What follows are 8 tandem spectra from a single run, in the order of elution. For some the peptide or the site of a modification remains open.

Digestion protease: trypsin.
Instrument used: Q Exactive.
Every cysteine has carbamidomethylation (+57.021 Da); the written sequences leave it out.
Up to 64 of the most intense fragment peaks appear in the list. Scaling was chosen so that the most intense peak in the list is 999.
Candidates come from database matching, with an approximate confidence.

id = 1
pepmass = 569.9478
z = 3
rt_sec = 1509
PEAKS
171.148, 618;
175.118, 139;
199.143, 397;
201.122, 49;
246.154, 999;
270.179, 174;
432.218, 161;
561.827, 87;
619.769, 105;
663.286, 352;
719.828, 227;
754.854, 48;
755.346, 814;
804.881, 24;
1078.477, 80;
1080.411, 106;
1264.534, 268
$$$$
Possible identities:
#1 VVALSGGYEREDAN(+0.98)AR, 99%
Mods: deamidation on N14 | Mass error: -0.5 ppm
Annotated peaks: y2 at 246.15 | y14²⁺ at 755.35 | a2 at 171.15 | b2 at 199.14 | y12²⁺ at 663.29 | y13²⁺ at 719.83 | b3 at 270.18 | y4 at 432.22 | y1 at 175.12 | y11²⁺ at 619.77 | LS internal at 201.12 | y15²⁺ at 804.88

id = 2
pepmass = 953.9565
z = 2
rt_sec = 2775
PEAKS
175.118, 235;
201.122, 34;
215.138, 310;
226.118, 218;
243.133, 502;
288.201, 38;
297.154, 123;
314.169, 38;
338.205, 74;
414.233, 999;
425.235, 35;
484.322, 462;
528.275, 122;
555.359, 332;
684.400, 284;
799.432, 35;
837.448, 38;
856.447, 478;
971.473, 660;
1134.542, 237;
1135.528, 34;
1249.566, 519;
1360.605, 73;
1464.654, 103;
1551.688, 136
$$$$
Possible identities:
#1 ELLSSQEYDGDN(+0.98)APVIR, 95%
Mods: deamidation on N12 | Mass error: +1.5 ppm
Annotated peaks: y11 at 1249.57 | b2 at 243.13 | y4 at 484.32 | y5 at 555.36 | a2 at 215.14 | y1 at 175.12 | y14 at 1551.69 | y13 at 1464.65 | b3-H2O at 338.21 | y12-NH3 at 1360.61 | y2 at 288.20 | b4-H2O at 425.24 | LS internal at 201.12

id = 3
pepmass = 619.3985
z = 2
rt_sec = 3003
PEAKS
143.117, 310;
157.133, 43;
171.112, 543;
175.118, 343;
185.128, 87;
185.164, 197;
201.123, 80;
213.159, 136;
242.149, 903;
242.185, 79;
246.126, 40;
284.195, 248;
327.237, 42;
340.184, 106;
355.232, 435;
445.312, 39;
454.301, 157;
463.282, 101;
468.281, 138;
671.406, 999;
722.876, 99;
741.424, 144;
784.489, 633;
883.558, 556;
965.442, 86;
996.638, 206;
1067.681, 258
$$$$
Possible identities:
#1 AVALVIPELKGK, 99%
Mods: none | Mass error: +1.5 ppm
Annotated peaks: y6 at 671.41 | b3 at 242.15 | y7 at 784.49 | y8 at 883.56 | b2 at 171.11 | b4 at 355.23 | a2 at 143.12 | y10 at 1067.68 | VAL internal at 284.20 | y9 at 996.64 | LV-CO internal at 185.16 | b5 at 454.30 | PELK internal at 468.28 | LV internal at 213.16 | IPE internal at 340.18 | AL internal at 185.13 | LK internal at 242.19 | AL-CO internal at 157.13 | a4 at 327.24 | y4 at 445.31

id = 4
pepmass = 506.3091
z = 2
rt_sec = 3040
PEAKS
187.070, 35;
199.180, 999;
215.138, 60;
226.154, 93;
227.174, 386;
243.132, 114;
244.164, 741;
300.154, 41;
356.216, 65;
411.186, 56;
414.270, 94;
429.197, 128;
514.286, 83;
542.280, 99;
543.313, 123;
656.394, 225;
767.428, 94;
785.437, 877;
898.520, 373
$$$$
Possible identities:
#1 LLEIPQ(+0.98)AVK, 95%
Mods: deamidation on Q6 | Mass error: +2.4 ppm
Annotated peaks: a2 at 199.18 | y7 at 785.44 | b2 at 227.17 | y8 at 898.52 | y6 at 656.39 | y5 at 543.31 | LE internal at 243.13 | y7-H2O at 767.43 | b3 at 356.22 | LE-CO internal at 215.14 | Q(+0.98)AV internal at 300.15

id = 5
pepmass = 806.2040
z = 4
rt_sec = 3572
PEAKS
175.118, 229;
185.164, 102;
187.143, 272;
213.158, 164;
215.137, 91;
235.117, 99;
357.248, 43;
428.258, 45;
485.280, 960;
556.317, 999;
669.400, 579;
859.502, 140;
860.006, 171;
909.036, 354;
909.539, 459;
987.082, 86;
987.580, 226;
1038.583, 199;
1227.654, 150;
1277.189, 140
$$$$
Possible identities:
#1 TIPHLVQGEDSAGVVLLRPASPGTGVIAGGPVR selected as M+1, 85%
Mods: none
Annotated peaks: y6 at 556.32 | y5 at 485.28 | y7 at 669.40 | y19²⁺ M+1 at 909.54 | y19²⁺ at 909.04 | a2 at 187.14 | y1 at 175.12 | y21²⁺ M+1 at 987.58 | y18²⁺ M+1 at 860.01 | LV internal at 213.16 | y18²⁺ at 859.50 | LV-CO internal at 185.16 | PH internal at 235.12 | b2 at 215.14 | y21²⁺ at 987.08 | y4 at 428.26

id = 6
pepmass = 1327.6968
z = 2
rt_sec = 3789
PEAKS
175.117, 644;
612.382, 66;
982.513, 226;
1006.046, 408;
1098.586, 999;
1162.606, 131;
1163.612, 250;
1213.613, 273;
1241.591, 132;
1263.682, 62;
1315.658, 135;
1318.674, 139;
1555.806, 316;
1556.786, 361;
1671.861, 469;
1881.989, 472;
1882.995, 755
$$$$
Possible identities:
#1 TLDAGADKPLPFLTDATEANPALGVR selected as M+1, 90%
Mods: none
Annotated peaks: y11 at 1098.59 | y18 M+1 at 1883.00 | y1 at 175.12 | y18 at 1881.99 | y16 at 1671.86 | y15-H2O at 1556.79 | b15 at 1555.81 | y12 at 1213.61 | b10 at 982.51 | precursor-NH3²⁺ at 1318.67 | y23²⁺ at 1162.61 | y6 at 612.38

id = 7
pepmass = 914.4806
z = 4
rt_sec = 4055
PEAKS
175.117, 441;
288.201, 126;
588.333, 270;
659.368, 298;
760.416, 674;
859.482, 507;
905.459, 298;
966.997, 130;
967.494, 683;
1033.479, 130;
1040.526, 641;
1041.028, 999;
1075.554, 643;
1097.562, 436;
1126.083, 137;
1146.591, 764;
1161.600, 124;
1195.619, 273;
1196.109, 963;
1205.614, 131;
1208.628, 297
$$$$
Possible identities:
#1 RATN(+0.98)VPLVAEQYEPAHGVFIGASVASEVTAAALDAK selected as M+1, 60%
#2 RATNVPLVAEQYEPAHGVFIGASVASEVTAAALDAK selected as M+2, 20%
#3 RATNVPLVAEQ(+0.98)YEPAHGVFIGASVASEVTAAALDAK selected as M+1, 10%
Annotated peaks (top candidate): b19²⁺ at 1041.03 | b23-H2O²⁺ at 1196.11 | y12 at 1146.59 | b18²⁺ at 967.49 | y8 at 760.42 | y11 at 1075.55 | y9 at 859.48 | b20²⁺ at 1097.56 | y7 at 659.37 | y6 at 588.33 | b21²⁺ at 1126.08 | b22²⁺ at 1161.60

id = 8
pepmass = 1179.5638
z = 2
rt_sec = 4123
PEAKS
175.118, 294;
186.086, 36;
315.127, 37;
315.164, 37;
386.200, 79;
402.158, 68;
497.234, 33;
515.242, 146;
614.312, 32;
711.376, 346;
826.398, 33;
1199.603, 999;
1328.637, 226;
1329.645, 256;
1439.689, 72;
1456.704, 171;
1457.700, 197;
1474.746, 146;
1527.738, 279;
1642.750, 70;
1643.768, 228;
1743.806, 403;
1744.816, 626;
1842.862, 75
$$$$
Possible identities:
#1 LSNAEVTDAQEPYLDFFLER selected as M+1, 90%
Mods: none
Annotated peaks: y9 at 1199.60 | y14 M+1 at 1744.82 | y14 at 1743.81 | y5 at 711.38 | y1 at 175.12 | y12 at 1527.74 | y10 M+1 at 1329.65 | y10 at 1328.64 | y11 M+1 at 1457.70 | y11 at 1456.70 | b5 at 515.24 | b4 at 386.20 | y15 at 1842.86 | y11-NH3 at 1439.69 | y13 at 1642.75 | SNAE internal at 402.16 | NAE internal at 315.13 | b3 at 315.16 | NA internal at 186.09 | b5-H2O at 497.23 | y6 at 826.40 | b6 at 614.31